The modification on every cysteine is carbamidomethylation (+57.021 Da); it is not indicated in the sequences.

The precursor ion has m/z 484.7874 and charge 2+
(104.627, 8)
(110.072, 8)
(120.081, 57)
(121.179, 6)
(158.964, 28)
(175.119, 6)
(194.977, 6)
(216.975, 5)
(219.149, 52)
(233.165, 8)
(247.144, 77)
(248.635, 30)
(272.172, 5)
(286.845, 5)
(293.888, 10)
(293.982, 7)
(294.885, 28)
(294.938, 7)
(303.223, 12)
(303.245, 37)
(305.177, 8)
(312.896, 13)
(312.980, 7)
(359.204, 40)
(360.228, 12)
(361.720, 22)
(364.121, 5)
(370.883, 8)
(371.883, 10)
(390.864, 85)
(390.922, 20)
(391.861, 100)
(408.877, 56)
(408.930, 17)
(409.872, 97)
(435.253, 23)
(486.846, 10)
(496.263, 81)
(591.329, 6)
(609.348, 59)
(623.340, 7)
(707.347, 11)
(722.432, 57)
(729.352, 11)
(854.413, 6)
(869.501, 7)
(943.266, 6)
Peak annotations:
175.119  y1+
272.172  y2+
359.204  y3+
496.263  y4+
248.635  y4++
609.348  y5+
305.177  y5++
722.432  y6+
361.720  y6++
869.501  y7+
435.253  y7++
247.144  b2+
360.228  b3+
219.149  a2+
110.072  imm. H
120.081  imm. F
Rank 1: VFLLHSPR, 99%
Chemical formula: C46H73N13O10
Theoretical neutral mass: 967.5603 Da
Error: -0.1 ppm
Share of listed intensity explained: 46%
Organism: Synechocystis sp.
Observed mass: 967.560 Da
Order taken from the database: none

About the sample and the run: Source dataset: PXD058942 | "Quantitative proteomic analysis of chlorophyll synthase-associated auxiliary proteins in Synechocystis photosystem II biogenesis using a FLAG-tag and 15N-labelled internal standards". The biological material was derived from Synechocystis sp. PCC 6803. The sample: strain: FLAG-ChlG/ΔchlG/ΔhliC; genotype: FLAG-tagged ChlG, chlG deletion, hliC knockout; material: thylakoid membranes; treatment: high light (300 µmol photons m-2 s-1); time: 2 h high light; medium: BG11; extract: anti-FLAG pulldown of FLAG-ChlG complexes. Proteolytic enzyme: trypsin. The experiment used Q Exactive HF as its mass spectrometer.